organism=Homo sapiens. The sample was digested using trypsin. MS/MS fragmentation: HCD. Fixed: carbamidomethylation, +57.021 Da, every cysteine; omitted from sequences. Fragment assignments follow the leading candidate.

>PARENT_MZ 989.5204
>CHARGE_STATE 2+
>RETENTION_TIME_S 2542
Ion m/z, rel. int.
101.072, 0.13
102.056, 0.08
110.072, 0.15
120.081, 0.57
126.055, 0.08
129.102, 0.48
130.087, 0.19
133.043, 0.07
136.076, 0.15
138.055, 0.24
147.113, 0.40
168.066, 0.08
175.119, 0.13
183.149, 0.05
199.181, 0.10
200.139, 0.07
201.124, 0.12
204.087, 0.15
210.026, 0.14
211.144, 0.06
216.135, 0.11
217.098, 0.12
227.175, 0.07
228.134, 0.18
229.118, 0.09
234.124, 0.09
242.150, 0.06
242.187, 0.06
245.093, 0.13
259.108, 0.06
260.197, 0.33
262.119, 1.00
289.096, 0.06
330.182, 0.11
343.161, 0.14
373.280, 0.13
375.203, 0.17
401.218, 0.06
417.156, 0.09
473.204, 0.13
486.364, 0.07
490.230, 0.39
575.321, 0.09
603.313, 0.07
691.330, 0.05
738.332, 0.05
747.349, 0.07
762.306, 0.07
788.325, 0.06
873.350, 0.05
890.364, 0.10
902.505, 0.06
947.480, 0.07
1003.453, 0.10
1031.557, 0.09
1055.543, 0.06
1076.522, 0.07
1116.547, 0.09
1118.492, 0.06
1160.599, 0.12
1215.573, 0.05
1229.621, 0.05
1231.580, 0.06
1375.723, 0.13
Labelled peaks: b2 262.12, immonium F 120.08, y1-H2O 129.10, y1 147.11, b4 490.23, y2 260.20, y1-NH3 130.09, NL internal 228.13, b3 375.20, NLD internal 343.16, b2-NH3 245.09, b4-NH3 473.20, y3 373.28, immonium Q 101.07, y11 1375.72, IS internal 201.12, y9 1160.60, SK internal 216.14, LI-CO internal 199.18, a5 575.32, y8 1031.56, CQQ internal 417.16, LD internal 229.12, a2 234.12, immonium E 102.06, b8 947.48, NL-CO internal 200.14, b5 603.31, y4 486.36, immonium C(cam) 133.04, LI internal 227.18, b9 1076.52, y7 902.51, QL internal 242.15, y2-H2O 242.19, CQ internal 289.10, b12-NH3^2 738.33
Suggested sequence: FNLDISKEECQQLIIK 0.99
Mods: only the fixed ones; Formula: C87H144N22O28S; Theoretical neutral mass: 1977.0241 Da; Error: +1.1 ppm; Share of listed intensity explained: 72%; Source protein: EF-hand calcium-binding domain-containing protein 6 (EFCAB6, Q5THR3); Position in protein: 1355-1370; Order not fixed by the main ion series: F1-N2, S6-K7, C10-Q12